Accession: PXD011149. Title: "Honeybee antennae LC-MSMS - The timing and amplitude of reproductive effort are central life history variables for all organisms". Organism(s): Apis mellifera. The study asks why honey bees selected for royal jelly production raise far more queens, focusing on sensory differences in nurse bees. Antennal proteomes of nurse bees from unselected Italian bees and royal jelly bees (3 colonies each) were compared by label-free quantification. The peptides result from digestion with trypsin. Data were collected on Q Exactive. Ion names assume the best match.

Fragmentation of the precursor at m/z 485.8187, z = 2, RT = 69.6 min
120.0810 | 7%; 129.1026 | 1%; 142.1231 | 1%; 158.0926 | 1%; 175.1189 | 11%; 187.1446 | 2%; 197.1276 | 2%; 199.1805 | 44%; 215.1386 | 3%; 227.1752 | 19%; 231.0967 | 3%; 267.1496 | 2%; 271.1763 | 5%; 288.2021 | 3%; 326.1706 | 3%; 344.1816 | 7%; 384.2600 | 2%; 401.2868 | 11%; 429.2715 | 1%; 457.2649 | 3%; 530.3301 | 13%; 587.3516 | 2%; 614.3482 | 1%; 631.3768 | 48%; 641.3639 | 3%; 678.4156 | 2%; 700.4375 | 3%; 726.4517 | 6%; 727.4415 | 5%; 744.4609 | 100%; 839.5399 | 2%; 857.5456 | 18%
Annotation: 175.1189: y(1), 288.2021: y(2), 401.2868: y(3), 530.3301: y(4), 631.3768: y(5), 744.4609: y(6), 857.5456: y(7), 429.2715: y(7) 2+, 227.1752: b(2), 158.0926: y(1)-NH3, 271.1763: y(2)-NH3, 384.2600: y(3)-NH3, 614.3482: y(5)-NH3, 726.4517: y(6)-H2O, 727.4415: y(6)-NH3, 839.5399: y(7)-H2O, 199.1805: a(2), 187.1446: int LT-CO, 197.1276: int LT-H2O, 215.1386: int LT, 231.0967: int TE, 326.1706: int LTE-H2O, 344.1816: int LTE, 457.2649: int LLTE
Possible sequences:
  LLLTEILR 99%
Modifications: none
Elemental formula: C45H83N11O12
Error: +0.6 ppm
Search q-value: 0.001
Protein: Proline dehydrogenase (LOC411808, A0A7M7GPW1)
Protein's organism: Apis mellifera
Neutral mass: 969.623 Da